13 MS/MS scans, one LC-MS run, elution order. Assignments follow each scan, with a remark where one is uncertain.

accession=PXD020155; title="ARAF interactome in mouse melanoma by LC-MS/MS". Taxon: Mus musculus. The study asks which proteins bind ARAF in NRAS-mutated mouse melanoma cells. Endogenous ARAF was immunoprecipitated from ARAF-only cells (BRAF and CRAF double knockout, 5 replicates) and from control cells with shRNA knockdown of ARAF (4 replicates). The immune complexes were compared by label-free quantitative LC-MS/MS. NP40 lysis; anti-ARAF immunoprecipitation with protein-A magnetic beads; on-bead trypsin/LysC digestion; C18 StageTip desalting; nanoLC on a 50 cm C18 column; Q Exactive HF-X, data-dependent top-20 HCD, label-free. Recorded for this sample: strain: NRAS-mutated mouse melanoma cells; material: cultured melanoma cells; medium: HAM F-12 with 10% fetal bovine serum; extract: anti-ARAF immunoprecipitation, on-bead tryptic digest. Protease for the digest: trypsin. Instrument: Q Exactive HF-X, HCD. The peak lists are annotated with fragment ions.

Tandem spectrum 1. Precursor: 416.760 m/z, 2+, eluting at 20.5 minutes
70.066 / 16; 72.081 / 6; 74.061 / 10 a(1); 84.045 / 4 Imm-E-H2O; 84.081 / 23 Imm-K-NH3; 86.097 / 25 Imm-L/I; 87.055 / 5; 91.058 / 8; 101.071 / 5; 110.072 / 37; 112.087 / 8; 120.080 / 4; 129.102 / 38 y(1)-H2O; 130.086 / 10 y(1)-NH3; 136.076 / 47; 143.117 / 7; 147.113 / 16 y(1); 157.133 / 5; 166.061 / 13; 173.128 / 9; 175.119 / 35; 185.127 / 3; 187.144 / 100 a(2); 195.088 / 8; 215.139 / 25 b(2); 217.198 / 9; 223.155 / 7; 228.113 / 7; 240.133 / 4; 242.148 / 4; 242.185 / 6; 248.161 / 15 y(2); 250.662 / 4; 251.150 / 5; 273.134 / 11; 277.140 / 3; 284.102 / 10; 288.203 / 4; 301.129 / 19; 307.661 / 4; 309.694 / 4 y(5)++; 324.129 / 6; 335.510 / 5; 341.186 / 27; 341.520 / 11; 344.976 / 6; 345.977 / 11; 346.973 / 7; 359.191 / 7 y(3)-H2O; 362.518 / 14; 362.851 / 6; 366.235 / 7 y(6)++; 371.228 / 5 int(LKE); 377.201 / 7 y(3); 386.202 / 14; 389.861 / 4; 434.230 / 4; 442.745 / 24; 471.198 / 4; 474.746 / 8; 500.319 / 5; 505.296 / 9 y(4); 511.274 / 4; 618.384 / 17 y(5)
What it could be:
#1 TLLKETK - 99%
Mods: none
Formula: C37H69N9O12
Monoisotopic mass: 831.5066 Da

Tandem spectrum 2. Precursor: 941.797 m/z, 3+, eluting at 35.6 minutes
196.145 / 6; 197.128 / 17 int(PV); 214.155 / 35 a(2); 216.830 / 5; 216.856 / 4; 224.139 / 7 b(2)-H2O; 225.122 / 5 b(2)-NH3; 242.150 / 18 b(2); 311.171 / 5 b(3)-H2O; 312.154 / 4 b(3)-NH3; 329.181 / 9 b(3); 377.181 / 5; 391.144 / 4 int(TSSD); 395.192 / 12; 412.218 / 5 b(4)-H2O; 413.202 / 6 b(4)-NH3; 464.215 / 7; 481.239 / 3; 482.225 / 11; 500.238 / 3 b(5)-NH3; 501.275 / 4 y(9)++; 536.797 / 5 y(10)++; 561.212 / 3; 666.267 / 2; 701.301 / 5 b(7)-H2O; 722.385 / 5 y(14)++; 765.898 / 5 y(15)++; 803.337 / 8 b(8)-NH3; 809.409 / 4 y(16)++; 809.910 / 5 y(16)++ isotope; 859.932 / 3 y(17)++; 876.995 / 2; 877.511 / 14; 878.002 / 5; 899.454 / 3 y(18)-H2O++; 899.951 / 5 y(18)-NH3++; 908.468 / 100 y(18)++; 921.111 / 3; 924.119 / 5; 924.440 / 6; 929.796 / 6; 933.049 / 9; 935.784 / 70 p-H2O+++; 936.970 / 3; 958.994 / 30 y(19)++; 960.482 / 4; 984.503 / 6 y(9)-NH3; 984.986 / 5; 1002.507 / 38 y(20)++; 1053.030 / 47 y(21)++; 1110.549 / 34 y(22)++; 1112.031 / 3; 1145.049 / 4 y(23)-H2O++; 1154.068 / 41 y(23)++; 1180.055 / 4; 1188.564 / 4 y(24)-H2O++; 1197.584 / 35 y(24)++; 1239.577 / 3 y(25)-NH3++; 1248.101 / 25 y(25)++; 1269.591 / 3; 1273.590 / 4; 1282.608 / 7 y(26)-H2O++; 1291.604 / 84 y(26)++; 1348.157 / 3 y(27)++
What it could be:
#1 QLSTSSDTSTPTSSGSQVAASTSQPVRR - 99%
Mods: none
Formula: C112H191N37O48
Monoisotopic mass: 2822.3642 Da

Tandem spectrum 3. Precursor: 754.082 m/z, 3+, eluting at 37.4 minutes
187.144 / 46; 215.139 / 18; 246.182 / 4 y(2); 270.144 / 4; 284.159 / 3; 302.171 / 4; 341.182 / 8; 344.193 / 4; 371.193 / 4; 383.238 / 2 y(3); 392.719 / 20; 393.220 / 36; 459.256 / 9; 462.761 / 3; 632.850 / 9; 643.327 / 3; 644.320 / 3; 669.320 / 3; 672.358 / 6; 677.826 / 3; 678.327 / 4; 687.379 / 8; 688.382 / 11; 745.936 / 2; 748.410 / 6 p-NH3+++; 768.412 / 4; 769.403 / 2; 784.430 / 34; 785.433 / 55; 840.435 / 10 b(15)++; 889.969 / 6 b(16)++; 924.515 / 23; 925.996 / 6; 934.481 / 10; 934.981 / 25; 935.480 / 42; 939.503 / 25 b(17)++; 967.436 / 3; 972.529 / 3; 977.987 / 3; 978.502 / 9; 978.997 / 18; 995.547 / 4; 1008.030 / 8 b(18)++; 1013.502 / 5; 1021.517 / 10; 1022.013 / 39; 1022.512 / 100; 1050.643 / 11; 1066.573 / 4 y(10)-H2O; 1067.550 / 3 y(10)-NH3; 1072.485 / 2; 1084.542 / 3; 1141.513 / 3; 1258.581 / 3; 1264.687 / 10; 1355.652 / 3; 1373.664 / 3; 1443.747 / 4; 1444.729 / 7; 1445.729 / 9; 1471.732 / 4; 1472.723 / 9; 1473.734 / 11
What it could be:
#1 IGVITNRERHPGSFDVVHVK - 60%

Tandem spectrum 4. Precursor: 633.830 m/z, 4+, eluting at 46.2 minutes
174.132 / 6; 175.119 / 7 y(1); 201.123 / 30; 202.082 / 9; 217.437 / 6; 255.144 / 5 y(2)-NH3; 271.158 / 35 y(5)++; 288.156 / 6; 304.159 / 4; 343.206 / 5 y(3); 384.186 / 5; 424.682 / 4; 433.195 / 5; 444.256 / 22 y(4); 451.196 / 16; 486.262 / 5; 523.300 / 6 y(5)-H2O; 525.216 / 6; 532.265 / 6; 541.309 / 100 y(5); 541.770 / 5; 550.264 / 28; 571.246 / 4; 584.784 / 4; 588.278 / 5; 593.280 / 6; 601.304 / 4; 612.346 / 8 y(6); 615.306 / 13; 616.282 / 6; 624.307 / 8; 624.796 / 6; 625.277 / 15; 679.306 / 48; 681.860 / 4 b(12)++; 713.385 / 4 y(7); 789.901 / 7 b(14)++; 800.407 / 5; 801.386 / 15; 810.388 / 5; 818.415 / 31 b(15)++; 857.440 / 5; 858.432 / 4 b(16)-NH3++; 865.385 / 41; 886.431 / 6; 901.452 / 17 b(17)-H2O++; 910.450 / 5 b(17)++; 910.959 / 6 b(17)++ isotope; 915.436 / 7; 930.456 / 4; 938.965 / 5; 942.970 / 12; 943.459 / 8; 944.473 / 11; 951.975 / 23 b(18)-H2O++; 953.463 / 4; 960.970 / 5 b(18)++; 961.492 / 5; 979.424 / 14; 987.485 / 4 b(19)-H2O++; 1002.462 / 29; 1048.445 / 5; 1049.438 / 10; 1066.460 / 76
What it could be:
#1 LGLSVFTHHRVDSEGPSTAPTAPR - 90%
Mods: none
Formula: C110H174N34O35
Monoisotopic mass: 2531.2881 Da
Likely interfering peptide: SISNWEVM[Oxidation]ER (2+), giving 201.12 is b(2); 288.16 is b(3); 304.16 is y(2); 451.20 is y(3); 550.26 is y(4); 588.28 is b(5); 679.31 is y(5); 865.39 is y(6); 979.42 is y(7); 1066.46 is y(8)

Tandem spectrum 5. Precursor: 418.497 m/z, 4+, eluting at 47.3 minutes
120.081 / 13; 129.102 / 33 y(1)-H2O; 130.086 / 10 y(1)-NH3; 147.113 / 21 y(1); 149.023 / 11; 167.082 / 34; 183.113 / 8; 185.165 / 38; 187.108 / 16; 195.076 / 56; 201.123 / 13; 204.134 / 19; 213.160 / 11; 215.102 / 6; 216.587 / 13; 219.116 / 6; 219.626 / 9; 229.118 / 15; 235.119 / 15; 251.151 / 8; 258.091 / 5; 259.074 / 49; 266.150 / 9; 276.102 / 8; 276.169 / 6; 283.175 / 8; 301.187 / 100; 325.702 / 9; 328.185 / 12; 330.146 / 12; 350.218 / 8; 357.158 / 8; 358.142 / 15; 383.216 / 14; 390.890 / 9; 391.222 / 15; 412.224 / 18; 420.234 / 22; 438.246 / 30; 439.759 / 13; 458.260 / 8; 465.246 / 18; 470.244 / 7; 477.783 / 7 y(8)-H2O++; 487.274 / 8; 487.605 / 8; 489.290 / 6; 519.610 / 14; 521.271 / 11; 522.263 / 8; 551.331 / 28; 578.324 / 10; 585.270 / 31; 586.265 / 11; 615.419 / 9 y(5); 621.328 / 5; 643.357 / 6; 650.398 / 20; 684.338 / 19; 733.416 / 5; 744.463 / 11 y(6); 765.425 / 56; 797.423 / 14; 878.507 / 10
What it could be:
#1 IKELSQEVENLKLK - 60%
Likely interfering peptide: QM[Oxidation]VIDVLHPGK (3+), giving 204.13 is y(2); 276.10 is b(2); 301.19 is y(3); 438.25 is y(4); 551.33 is y(5); 650.40 is y(6); 765.43 is y(7); 878.51 is y(8)

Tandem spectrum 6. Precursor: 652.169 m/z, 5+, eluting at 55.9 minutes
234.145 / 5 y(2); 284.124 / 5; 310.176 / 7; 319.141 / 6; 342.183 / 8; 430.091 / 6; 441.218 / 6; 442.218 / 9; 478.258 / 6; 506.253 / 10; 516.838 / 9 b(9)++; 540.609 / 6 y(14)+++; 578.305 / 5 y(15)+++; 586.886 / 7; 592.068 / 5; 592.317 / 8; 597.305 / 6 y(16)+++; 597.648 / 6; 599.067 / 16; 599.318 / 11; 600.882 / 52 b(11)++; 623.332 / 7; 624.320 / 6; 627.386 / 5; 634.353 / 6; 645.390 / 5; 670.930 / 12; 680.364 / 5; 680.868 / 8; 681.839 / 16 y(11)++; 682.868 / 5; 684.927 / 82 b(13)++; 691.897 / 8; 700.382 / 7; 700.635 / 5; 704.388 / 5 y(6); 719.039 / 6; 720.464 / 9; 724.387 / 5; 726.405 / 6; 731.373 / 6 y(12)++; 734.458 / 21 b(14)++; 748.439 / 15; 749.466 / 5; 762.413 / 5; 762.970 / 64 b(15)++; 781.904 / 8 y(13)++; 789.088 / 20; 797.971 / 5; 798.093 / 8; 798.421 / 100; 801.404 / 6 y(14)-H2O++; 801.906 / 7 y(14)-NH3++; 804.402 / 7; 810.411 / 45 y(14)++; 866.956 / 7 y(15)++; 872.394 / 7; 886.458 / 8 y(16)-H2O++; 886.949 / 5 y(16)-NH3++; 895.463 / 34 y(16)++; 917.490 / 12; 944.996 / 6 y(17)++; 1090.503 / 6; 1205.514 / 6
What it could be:
#1 LRLVSRPPLPAPAVGIGTVHQQQHEDILSK - 90%
Mods: none
Formula: C145H242N44O41
Monoisotopic mass: 3255.8204 Da

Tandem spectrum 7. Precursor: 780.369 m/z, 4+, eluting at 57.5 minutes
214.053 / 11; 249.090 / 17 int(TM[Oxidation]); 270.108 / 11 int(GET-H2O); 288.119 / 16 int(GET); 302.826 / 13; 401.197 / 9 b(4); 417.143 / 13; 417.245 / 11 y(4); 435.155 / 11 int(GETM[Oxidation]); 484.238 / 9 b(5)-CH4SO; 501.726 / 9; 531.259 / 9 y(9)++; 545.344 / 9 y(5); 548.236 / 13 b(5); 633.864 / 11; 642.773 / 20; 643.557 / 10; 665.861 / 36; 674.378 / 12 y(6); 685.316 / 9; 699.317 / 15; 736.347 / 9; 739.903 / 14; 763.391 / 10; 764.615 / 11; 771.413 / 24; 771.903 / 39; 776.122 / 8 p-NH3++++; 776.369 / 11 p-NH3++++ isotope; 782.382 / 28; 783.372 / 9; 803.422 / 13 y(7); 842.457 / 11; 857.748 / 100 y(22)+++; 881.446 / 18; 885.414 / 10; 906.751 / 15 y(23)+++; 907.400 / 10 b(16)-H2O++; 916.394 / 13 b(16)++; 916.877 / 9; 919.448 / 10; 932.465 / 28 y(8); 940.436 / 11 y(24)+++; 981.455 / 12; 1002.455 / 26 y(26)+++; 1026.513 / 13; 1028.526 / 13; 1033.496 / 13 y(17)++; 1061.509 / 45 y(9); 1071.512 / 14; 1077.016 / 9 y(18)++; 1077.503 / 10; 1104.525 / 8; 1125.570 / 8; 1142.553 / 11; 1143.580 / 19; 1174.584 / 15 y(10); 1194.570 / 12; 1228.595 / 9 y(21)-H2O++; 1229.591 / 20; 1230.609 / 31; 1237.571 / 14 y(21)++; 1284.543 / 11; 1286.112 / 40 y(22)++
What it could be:
#1 IGETM[Oxidation]PSAYSSRYEQDLIEEEEKAQAK - 99%
Mods: oxidation on M5
Formula: C132H208N34O51S
Monoisotopic mass: 3117.4448 Da

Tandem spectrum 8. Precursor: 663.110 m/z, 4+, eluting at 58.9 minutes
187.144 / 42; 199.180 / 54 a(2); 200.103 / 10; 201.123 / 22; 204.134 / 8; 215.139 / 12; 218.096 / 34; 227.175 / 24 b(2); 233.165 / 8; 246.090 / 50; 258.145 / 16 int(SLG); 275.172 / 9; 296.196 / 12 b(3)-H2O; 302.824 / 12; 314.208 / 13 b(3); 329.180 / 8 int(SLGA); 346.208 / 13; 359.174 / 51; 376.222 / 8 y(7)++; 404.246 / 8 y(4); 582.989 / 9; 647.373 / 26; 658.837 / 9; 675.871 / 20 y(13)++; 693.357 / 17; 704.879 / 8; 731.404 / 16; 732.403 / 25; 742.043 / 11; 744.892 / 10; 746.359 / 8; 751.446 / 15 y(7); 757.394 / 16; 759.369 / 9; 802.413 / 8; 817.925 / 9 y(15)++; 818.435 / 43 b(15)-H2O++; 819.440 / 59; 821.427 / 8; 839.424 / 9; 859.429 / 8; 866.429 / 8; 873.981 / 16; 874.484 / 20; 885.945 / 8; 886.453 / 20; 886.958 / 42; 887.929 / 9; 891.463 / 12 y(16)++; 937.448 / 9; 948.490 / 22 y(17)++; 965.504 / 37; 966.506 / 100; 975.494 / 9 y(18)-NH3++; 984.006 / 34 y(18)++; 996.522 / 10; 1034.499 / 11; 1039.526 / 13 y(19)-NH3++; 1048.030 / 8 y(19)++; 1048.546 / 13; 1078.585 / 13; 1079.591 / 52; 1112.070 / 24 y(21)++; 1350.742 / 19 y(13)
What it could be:
#1 LLSLGAQANFFHPEKGSTPLHVASK - 90%
Mods: none
Formula: C121H189N33O34
Monoisotopic mass: 2648.4075 Da
Likely interfering peptide: NMLFSGTNIAAGK (2+), giving 204.13 is y(2); 246.09 is b(2); 275.17 is y(3); 346.21 is y(4); 359.17 is b(3); 731.40 is y(8); 965.50 is y(10); 1078.59 is y(11)

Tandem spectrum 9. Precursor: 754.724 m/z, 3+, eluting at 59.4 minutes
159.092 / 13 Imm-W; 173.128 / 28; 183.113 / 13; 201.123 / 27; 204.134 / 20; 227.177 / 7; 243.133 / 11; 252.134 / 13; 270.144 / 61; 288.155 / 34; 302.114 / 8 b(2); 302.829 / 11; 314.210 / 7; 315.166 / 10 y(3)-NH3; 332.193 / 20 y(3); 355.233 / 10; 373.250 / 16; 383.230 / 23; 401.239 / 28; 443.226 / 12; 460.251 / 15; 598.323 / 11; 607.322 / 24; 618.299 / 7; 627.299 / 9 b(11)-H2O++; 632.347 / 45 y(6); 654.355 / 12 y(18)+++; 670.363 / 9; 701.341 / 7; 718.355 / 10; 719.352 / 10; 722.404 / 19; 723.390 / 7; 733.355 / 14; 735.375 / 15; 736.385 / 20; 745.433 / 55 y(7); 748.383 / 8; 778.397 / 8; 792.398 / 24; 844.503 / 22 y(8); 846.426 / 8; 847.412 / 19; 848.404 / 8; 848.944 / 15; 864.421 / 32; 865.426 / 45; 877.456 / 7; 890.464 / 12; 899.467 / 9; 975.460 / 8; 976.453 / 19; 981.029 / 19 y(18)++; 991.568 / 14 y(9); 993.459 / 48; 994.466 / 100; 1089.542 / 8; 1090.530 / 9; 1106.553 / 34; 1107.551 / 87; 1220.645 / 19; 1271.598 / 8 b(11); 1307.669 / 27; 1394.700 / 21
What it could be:
#1 WDPARLNESTTFVLGSRANK - 90%
Mods: none
Formula: C99H156N30O31
Monoisotopic mass: 2261.1553 Da
Likely interfering peptide: ISSLLEEQFQQGK (2+), giving 201.12 is b(2); 204.13 is y(2); 288.16 is b(3); 401.24 is b(4); 460.25 is y(4); 607.32 is y(5); 735.38 is y(6); 864.42 is y(7); 993.46 is y(8); 1106.55 is y(9)

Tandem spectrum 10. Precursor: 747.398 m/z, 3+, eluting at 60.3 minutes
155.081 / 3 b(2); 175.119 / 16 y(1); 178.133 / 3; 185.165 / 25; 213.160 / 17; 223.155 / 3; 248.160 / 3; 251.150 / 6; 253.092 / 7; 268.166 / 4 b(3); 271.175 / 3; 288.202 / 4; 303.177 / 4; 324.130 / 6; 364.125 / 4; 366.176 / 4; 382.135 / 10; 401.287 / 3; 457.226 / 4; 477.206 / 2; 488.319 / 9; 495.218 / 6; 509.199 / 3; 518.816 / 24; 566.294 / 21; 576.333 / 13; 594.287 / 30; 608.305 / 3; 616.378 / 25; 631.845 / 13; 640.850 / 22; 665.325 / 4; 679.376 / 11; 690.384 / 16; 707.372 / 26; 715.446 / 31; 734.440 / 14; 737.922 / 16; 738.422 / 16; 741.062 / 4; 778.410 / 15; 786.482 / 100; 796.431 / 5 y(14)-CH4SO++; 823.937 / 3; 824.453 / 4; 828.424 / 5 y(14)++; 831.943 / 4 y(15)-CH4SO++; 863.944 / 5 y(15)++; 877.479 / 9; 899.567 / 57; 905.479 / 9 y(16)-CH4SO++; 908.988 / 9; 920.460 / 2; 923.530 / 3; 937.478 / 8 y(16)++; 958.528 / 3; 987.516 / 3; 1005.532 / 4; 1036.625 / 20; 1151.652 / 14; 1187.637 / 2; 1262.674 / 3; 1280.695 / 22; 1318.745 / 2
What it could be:
#1 GPLVFAGPIFM[Oxidation]NHREQALAR - 90%
Mods: oxidation on M11
Formula: C101H158N30O26S
Monoisotopic mass: 2239.1684 Da

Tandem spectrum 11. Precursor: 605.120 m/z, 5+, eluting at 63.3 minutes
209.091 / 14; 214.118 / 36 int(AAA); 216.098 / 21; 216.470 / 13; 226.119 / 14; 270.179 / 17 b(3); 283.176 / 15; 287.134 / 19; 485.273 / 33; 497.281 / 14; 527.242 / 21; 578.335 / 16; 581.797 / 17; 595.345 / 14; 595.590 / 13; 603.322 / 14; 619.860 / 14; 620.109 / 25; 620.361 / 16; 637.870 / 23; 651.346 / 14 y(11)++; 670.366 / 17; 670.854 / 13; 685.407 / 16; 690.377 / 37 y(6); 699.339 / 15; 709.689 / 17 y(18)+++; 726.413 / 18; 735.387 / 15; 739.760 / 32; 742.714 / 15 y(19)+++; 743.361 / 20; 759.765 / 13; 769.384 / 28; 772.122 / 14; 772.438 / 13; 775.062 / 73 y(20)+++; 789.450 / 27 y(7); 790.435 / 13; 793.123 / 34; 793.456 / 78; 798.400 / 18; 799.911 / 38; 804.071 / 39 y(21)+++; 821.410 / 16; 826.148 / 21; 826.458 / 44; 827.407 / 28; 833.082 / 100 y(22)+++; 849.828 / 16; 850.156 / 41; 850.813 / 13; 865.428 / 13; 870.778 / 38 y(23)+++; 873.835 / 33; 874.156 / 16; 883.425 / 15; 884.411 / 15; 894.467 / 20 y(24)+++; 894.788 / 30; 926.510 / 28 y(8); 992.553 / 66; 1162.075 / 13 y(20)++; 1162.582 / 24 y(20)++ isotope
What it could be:
#1 VVAAALSSPVEAARNFHNNFHVTAETLR - 90%
Mods: none
Formula: C133H209N41O40
Monoisotopic mass: 3020.5581 Da

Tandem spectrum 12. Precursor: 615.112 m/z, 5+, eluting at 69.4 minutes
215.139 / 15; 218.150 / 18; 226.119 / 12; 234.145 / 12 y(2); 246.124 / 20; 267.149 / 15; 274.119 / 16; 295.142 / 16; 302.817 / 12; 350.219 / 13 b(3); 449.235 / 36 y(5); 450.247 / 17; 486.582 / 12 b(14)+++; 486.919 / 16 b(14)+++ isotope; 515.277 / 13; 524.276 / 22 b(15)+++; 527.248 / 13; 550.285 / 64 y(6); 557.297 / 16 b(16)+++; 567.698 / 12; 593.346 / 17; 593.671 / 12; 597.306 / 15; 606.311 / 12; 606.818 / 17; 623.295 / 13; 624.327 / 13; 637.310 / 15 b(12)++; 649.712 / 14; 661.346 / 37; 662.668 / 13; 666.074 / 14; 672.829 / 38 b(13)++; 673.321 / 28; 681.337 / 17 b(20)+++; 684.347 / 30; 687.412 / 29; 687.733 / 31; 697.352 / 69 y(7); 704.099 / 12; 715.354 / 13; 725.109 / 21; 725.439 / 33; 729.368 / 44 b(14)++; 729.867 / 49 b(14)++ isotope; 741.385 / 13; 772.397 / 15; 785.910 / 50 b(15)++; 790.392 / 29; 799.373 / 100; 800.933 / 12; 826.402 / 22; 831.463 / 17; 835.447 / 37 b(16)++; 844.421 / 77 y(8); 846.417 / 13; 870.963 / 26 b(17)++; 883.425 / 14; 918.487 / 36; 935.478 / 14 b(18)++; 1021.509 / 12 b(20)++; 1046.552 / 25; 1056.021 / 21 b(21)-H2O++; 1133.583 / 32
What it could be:
#1 IVHFSVGHDGSHALLVAEDGSVFFTGSASK - 90%
Mods: none
Formula: C138H207N37O43
Monoisotopic mass: 3070.5148 Da

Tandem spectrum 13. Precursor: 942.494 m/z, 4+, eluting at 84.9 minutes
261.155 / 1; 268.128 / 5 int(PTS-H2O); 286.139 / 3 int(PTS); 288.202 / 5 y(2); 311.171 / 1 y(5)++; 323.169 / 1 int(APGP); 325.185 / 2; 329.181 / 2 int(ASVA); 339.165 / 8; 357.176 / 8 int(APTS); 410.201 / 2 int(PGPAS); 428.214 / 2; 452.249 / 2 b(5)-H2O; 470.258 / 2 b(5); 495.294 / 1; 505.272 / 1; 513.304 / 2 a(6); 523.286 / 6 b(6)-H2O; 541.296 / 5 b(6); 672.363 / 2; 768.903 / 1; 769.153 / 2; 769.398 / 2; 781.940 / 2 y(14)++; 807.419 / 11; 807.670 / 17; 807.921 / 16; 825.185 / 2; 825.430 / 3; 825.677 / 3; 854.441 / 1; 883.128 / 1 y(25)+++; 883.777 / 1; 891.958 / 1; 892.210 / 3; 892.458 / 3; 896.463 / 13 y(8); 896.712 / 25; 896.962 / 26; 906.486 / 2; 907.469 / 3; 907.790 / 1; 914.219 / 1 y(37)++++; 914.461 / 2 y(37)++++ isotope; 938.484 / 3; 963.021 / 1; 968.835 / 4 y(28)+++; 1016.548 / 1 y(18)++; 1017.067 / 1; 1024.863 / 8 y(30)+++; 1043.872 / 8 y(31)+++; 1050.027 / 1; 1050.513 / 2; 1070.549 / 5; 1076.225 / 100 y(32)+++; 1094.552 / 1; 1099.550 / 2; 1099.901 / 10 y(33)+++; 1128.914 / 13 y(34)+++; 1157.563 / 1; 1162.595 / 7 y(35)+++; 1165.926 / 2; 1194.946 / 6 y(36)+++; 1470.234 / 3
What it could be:
#1 LAPTSAPGPASVASSASGPERPSEAVLRQVFGAFGEIR - 90%
Mods: none
Formula: C165H264N48O53
Monoisotopic mass: 3765.9438 Da